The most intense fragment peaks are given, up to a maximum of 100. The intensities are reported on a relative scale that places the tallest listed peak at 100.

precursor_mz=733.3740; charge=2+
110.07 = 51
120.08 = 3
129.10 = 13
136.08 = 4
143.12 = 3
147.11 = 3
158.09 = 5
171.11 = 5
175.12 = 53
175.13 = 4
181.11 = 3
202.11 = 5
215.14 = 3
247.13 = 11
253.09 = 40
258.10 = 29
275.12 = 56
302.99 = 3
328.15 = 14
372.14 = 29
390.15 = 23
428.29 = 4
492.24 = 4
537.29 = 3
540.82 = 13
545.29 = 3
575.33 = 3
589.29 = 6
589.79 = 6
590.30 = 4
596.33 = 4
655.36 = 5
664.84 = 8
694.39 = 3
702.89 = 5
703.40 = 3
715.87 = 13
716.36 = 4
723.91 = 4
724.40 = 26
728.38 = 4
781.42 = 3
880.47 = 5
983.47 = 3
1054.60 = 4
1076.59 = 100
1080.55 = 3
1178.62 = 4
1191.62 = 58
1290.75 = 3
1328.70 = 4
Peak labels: 175.12 (y1), 537.29 (y4), 880.47 (y7), 1076.59 (y9), 1191.62 (y10), 664.84 (y11++), 275.12 (b2), 390.15 (b3), 158.09 (y1-NH3), 372.14 (b3-H2O), 247.13 (a2), 253.09 (int(HD)), 110.07 (imm(H)), 136.08 (imm(Y))
Possible peptides: {"HHDPVVMIQAYR": "99%"}
Modified residues: none | Molecular formula: C65H100N20O17S | Error: +2.6 ppm | Bonds covered: 6 of 11 | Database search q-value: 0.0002 | From protein: 4-hydroxy-3-methylbut-2-en-1-yl diphosphate synthase (flavodoxin) (ispG, Q0RDR2) | Protein's organism: Frankia alni | Observed mass: 1464.733 Da | Order taken from the database: P4-V5, V6-I8, Q9-Y11

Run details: The sample analysed here came from Frankia alni ACN14a. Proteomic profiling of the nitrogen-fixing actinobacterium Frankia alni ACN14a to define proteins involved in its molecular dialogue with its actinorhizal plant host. Recorded for this sample: strain: ACN14a. Protein cleavage by trypsin. The data come from Q Exactive.